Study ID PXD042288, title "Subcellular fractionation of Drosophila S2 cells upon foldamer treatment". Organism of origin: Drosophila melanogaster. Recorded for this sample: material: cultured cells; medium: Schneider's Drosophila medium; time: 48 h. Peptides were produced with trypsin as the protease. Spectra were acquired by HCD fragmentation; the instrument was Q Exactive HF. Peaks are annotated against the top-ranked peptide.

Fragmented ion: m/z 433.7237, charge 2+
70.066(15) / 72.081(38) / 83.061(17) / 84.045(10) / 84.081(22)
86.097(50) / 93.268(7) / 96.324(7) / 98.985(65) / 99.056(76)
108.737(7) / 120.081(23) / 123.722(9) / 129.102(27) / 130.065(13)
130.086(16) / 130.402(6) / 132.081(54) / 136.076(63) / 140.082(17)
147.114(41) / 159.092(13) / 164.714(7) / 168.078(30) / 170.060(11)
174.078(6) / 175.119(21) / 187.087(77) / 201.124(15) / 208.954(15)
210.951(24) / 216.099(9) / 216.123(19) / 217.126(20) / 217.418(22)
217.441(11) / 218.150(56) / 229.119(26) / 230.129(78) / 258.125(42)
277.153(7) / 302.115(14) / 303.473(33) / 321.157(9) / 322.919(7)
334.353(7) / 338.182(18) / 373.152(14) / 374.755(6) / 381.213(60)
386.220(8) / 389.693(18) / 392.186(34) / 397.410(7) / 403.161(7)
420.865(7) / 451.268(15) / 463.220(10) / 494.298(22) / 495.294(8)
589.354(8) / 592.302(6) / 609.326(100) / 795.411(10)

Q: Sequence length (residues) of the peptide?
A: The peptide is 7 residues long.

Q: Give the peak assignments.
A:
147.114 → y1 +K
218.150 → y2 +A
381.213 → y3 +Y
494.298 → y4 +I
609.326 → y5 +D
795.411 → y6 +W
258.125 → b2 +AW
373.152 → b3 +D
129.102 → y1-H2O
130.086 → y1-NH3
201.124 → y2-NH3
592.302 → y5-NH3
389.693 → y6-NH3^2+
230.129 → a2
392.186 → internal-DIY
463.220 → internal-DIYA
84.081 → imm K-NH3
86.097 → imm L/I
136.076 → imm Y
159.092 → imm W

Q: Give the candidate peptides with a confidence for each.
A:
1) AWDIYAK (secure, 99%)